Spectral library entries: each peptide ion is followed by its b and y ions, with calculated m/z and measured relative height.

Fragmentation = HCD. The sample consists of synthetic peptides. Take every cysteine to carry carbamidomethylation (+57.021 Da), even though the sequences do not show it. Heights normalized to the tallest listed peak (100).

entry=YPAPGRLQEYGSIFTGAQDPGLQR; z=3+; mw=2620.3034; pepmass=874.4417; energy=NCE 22
570.3358(100) y5
941.4799(59) y9
869.4334(48) b16²⁺
1042.5276(38) y10
716.8646(34) b13²⁺
1189.5961(30) y11
840.9227(28) b15²⁺
813.4213(26) y7
790.3988(26) b14²⁺
1026.4948(25) b19²⁺
685.3628(25) y6
884.4584(22) y8
595.3016(22) y11²⁺
660.3226(22) b12²⁺
332.1605(18) b3
521.7675(17) y10²⁺
869.9234(17) y16²⁺
261.1234(15) b2
904.9520(10) b17²⁺
968.9813(9) b18²⁺
1145.5824(9) y21²⁺
1432.7219(9) b13
175.1190(7) y1
303.1775(7) y2
1319.6378(5) b12
588.2958(5) b10²⁺
1012.5211(5) b9
616.8066(4) b11²⁺
1181.1010(4) y22²⁺
471.2436(3) y9²⁺
506.7642(3) b9²⁺
1579.7904(3) b14
407.2143(3) y7²⁺
1232.6058(3) b11
805.4021(3) y15²⁺
473.2831(3) y4
1302.6801(3) y12
883.4785(3) b8
1175.5844(3) b10
285.6715(3) y5²⁺
442.7329(2) y8²⁺
695.3597(2) y13²⁺
1446.7335(2) y14
1229.6273(2) y23²⁺
642.3358(1) b6
723.8704(1) y14²⁺
416.2616(1) y3

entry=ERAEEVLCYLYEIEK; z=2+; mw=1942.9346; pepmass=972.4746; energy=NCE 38
1150.5198(100) b9
987.4564(91) b8
1263.6038(73) b10
827.4258(72) b7
147.1128(62) y1
276.1554(62) y2
714.3417(46) b6
389.2395(42) y3
615.2733(40) b5
1555.7097(39) b12
494.2318(32) b8²⁺
681.3454(22) y5
518.2820(21) y4
575.7635(20) b9²⁺
1426.6671(17) b11
486.2307(16) b4
794.4294(7) y6
286.1510(6) b2
414.2165(6) b7²⁺
632.3055(5) b10²⁺

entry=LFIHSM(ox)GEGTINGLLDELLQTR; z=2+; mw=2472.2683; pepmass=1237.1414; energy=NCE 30
1050.5232(100) y19²⁺
759.4359(74) y6
511.3027(65) b4
1271.6954(56) y11
1542.8486(52) y14
404.2252(47) y3
1157.6525(40) y10
598.3348(39) b5
874.4629(37) y7
931.4342(34) b8
517.3093(34) y4
261.1598(30) b2
987.5469(29) y8
630.3933(28) y5
1107.0652(27) y20²⁺
1728.9126(26) y16
1384.7794(26) y12
276.1666(26) y2
175.1190(24) y1
745.3702(24) b6
1485.8271(17) y13
1100.6310(15) y9
1089.5034(13) b10
1035.5325(13) b19²⁺
1202.5874(13) b11

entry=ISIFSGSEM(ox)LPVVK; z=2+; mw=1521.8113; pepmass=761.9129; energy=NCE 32
442.3024(100) y4
1062.5499(72) y10
201.1234(67) b2
1209.6184(49) y11
975.5179(48) y9
147.1128(27) y1
918.4965(22) y8
246.1812(18) y2
314.2074(13) b3
831.4645(11) y7
605.3128(10) y11²⁺
1322.7024(9) y12
555.3865(8) y5
702.4219(8) y6
531.7786(6) y10²⁺

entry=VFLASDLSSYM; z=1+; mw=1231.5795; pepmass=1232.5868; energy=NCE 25
633.3243(100) b6
746.4083(92) b7
360.2282(38) b3
833.4404(34) b8
431.2653(30) b4
247.1441(22) b2
518.2973(16) b5
1083.5356(14) b10
920.4724(12) b9
802.3287(9) y7
487.1857(8) y4
600.2698(8) y5
313.1216(8) y2
400.1537(6) y3
715.2967(5) y6
1133.5183(1) y10

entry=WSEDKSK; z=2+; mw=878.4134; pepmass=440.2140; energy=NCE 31
693.3414(100) y6
147.1128(55) y1
606.3093(26) y5
234.1448(19) y2
362.2398(18) y3
477.2667(15) y4
274.1186(5) b2
733.3151(5) b6

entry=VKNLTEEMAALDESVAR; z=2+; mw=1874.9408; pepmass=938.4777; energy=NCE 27
931.4843(100) y9
860.4472(84) y8
1062.5248(79) y10
1191.5674(69) y11
1320.6100(50) y12
676.3260(47) y6
1421.6577(44) y13
342.2136(42) b3
561.2991(34) y5
228.1707(32) b2
789.4101(22) y7
1016.5081(21) b9
175.1190(21) y1
814.4305(21) b7
455.2976(19) b4
1200.6293(18) b11
1648.7847(16) y15
945.4710(16) b8
556.3453(14) b5
432.2565(13) y4
888.9435(13) y16²⁺

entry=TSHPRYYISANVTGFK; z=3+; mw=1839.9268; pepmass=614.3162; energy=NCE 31
758.4014(100) y13²⁺
823.4308(32) y8
147.1128(30) y1
452.2504(23) y4
351.2027(19) y3
826.9308(18) y14²⁺
665.3617(17) y6
326.1459(15) b3
453.2169(14) b7²⁺
736.3988(12) y7
294.1812(11) y2
645.8149(11) b11²⁺
905.4265(11) b7
189.0870(9) b2
551.3188(8) y5
553.2749(7) b9²⁺
371.6852(6) b6²⁺
870.4468(6) y15²⁺
588.7935(5) b10²⁺
936.5149(5) y9
742.3631(4) b6
1018.5105(3) b8
709.8750(3) y12²⁺
509.7589(3) b8²⁺
290.1535(3) b5²⁺
1176.5796(3) b10
695.3491(3) b12²⁺
774.3837(3) b14²⁺
579.2997(2) b5
412.2191(2) y8²⁺
1099.5782(2) y10

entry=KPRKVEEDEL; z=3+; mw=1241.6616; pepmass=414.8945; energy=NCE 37
132.1019(100) y1
491.7694(25) b8²⁺
382.2561(18) b3
738.4621(17) b6
867.5047(16) b7
434.2560(14) b7²⁺
982.5316(13) b8
369.7347(12) b6²⁺
510.3511(11) b4
609.4195(11) b5
305.2134(4) b5²⁺
226.1550(4) b2

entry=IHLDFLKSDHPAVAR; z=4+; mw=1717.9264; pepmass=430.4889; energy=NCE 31
257.1608(100) y5²⁺
513.3143(77) y5
251.1503(62) b2
416.2616(56) y4
345.2245(40) y3
490.7672(27) y9²⁺
535.9547(21) y14³⁺
175.1190(19) y1
426.7198(17) y8²⁺
479.2613(16) b4
678.3569(15) y12²⁺
626.3297(14) b5
852.4323(13) y8
650.3733(13) y6
414.2314(12) y11³⁺
325.6903(11) y6²⁺
364.2343(10) b3
490.2684(9) y13³⁺
246.1561(9) y2
620.8435(7) y11²⁺
603.8170(5) b10²⁺
765.4002(4) y7
739.4138(2) b6
734.8990(2) y13²⁺
980.5272(2) y9
452.5737(2) y12³⁺
535.2875(1) b9²⁺